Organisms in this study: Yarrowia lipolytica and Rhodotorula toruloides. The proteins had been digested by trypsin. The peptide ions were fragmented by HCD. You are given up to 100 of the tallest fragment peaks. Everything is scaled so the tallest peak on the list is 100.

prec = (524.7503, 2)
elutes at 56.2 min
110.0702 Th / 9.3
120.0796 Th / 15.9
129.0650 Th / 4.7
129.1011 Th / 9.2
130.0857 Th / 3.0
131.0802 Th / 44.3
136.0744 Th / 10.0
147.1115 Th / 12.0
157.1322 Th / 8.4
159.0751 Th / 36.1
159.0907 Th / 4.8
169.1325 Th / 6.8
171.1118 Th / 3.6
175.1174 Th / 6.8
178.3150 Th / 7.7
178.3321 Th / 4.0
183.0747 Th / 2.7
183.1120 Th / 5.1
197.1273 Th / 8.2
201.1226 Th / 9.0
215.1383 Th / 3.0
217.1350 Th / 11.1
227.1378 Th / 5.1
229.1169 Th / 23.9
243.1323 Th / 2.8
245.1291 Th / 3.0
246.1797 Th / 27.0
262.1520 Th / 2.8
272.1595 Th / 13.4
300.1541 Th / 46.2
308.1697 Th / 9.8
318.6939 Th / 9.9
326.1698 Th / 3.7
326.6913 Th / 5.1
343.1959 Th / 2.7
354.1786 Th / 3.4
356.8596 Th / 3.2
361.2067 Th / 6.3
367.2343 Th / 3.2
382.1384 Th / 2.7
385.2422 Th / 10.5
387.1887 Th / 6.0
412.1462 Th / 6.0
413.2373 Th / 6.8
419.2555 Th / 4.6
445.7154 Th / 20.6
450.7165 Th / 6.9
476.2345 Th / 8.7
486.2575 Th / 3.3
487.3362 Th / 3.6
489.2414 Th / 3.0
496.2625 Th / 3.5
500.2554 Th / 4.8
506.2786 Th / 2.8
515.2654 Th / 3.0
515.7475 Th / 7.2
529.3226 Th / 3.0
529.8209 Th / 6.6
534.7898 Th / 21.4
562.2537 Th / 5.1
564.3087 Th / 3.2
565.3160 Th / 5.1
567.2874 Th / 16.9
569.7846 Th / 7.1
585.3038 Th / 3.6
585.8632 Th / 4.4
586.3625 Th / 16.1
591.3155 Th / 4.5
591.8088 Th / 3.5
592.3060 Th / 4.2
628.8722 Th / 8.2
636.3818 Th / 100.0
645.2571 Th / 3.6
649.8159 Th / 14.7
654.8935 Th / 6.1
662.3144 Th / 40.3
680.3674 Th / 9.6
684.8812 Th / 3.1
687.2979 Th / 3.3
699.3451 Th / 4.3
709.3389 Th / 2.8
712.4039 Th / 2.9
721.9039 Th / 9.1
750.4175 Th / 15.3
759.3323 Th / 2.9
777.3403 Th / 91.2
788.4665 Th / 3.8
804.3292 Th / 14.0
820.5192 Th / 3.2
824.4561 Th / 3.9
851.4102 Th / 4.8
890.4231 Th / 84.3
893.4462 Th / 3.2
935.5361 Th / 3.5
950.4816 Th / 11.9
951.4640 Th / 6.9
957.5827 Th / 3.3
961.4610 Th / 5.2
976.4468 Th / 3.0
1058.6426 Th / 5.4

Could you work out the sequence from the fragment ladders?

The uncharged mass of the precursor at m/z 524.7503 (2+) is 1047.486 Da.

Reading the y ions from the C-terminus, with water plus a proton (19.018) as the start:
y1 147.1115: +128.0937 = K
y2 246.1797: +99.0682 = V
y3 361.2067: +115.0270 = D
y4 476.2345: +115.0278 = D
y5 662.3144: +186.0799 = W
y6 777.3403: +115.0259 = D
y7 890.4231: +113.0828 = L/I
y8 961.4610: +71.0379 = A
From: last y ion; to: whole peptide (MH+); difference: 87.03 = S

b ions, from the N-terminus, starting at a proton (1.007):
b2 159.0751: +158.0678 = tentatively A + S, or G + T, order unknown
b3 272.1595: +113.0844 = L/I
b4 387.1887: +115.0292 = D

Peptide matched to the spectrum: SALDWDDVK, computed mass 1047.487 Da. The ladders do not distinguish L from I.

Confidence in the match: 0.99
Marked peaks: 147.1115 [y1 +K], 246.1797 [y2 +V], 361.2067 [y3 +D], 476.2345 [y4 +D], 662.3144 [y5 +W], 777.3403 [y6 +D], 890.4231 [y7 +L], 445.7154 [y7²⁺], 961.4610 [y8 +A], 159.0751 [b2 +SA], 272.1595 [b3 +L], 387.1887 [b4 +D], 129.1011 [y1-H2O], 130.0857 [y1-NH3], 343.1959 [y3-H2O], 759.3323 [y6-H2O], 131.0802 [a2], 515.7475 [p-H2O²⁺], 300.1541 [int ALD], 159.0907 [imm W]